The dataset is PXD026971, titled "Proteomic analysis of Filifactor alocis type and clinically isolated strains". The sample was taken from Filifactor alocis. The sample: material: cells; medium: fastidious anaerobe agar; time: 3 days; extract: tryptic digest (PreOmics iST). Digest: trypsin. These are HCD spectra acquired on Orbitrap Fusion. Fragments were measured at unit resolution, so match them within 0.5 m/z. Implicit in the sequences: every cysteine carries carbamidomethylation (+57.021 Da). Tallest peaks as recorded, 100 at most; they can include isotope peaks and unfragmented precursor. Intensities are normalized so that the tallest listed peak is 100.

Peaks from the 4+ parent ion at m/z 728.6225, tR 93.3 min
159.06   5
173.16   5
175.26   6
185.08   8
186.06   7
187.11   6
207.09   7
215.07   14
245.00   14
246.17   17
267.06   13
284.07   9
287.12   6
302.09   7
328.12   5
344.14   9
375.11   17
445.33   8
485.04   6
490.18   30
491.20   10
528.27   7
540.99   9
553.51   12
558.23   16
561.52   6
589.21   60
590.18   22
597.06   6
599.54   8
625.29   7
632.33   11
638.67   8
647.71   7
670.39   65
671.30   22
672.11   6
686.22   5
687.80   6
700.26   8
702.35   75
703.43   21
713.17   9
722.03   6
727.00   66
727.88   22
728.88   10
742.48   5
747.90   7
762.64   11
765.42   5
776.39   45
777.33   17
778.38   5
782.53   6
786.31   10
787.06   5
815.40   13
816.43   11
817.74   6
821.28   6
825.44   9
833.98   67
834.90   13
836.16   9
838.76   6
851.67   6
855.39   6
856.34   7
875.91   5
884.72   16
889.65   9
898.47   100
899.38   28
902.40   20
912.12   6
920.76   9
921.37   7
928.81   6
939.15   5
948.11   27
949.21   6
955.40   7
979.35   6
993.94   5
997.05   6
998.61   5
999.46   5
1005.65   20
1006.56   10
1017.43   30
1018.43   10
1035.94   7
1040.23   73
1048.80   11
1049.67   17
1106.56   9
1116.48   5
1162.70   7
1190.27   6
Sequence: HEMVQRPLNYAIVDEVDSILVDEAR
Probability correct: 99%
Modifications: none; Formula: C126H203N35O42S; Monoisotopic mass: 2910.4546 Da; Precursor mass error: +2.2 ppm; Explained intensity: 53%; Bond coverage: 14 of 24; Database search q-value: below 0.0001; From protein: Protein translocase subunit SecA (secA, E8RK69); Residues: 191-215; Taxon: Filifactor alocis
Annotated peaks: 246.17 y2; 375.11 y3; 490.18 y4; 589.21 y5; 702.35 y6; 815.40 y7; 902.40 y8; 1017.43 y9; 1116.48 y10; 787.06 y14++; 267.06 b2; 625.29 b5; 670.39 b11++; 776.39 b13++; 833.98 b14++; 898.47 b15++; 948.11 b16++; 1005.65 b17++; 1048.80 b18++; 1040.23 b18-H2O++; 889.65 b23+++ or b15-H2O++; 491.20 y4 isotope; 590.18 y5 isotope; 703.43 y6 isotope; 1018.43 y9 isotope